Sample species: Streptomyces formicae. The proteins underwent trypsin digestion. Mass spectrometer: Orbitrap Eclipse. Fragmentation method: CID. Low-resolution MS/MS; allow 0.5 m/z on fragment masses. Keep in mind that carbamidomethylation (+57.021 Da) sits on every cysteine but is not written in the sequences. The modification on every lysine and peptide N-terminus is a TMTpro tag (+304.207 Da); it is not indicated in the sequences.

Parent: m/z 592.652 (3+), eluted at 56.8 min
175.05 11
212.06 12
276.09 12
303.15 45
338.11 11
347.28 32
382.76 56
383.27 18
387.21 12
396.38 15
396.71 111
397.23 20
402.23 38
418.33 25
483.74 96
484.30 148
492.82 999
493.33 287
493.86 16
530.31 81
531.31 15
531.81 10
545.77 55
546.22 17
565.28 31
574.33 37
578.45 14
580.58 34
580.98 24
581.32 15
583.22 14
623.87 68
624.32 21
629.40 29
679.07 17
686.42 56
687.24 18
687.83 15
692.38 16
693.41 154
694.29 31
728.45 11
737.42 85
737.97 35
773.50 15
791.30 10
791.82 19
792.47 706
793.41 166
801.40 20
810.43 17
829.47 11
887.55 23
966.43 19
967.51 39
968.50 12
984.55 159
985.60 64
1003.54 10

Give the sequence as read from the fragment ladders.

The precursor appears at m/z 592.652 with charge 3+; its neutral mass is 1774.934 Da.

y series from the C-terminal end, starting value H2O + H+ (19.018):
y2 303.15: +284.13 = a gap that could be F + H, or H + M(+15.99), or Q + R
y3 402.23: +99.08 = V
y4 530.31: +128.08 = Q
y5 629.40: +99.09 = V
y6 686.42: +57.02 = G
y7 773.50: +87.08 = S
y8 887.55: +114.05 = N
y9 984.55: +97.00 = P
Last y -> MH+ (whole peptide): 791.39 = unidentified residues

Here is the b series, read from the N-terminus and starting from a proton (1.007):
b1 418.33: +417.32 = L/I with the terminal +304.21
b3 693.41: +275.08 = a gap that could be C(+57.02) + D, or F + Q, or M(+15.99) + Q
b4 792.47: +99.06 = V

From these steps alone: L[gap 275.08]VPNSGVQV[gap 284.13]. Read L as L or I.

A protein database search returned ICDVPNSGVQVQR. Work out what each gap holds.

The gap of 275.08 is C[+57.0215]D, calculated 275.058.
The gap of 284.13 is QR, calculated 284.160.
Calculated mass 1774.932 Da; observed 1774.934 Da.

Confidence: very high, 99%
Annotation:
- y2, 303.15
- y3, 402.23
- y4, 530.31
- y5, 629.40
- y6, 686.42
- y7, 773.50
- y8, 887.55
- y9, 984.55
- y9^2, 492.82
- b1, 418.33
- b3, 693.41
- b4, 792.47
- b4^2, 396.71
- b7^2, 545.77
- b8^2, 574.33
- b9^2, 623.87
- b11^2, 737.42
- y9-NH3, 967.51
- y9-H2O^2, 483.74
- b8-H2O^2, 565.28
- y4 isotope, 531.31
- y6 isotope, 687.24
- b3 isotope, 694.29
- b4 isotope, 793.41
- y9-NH3 isotope, 968.50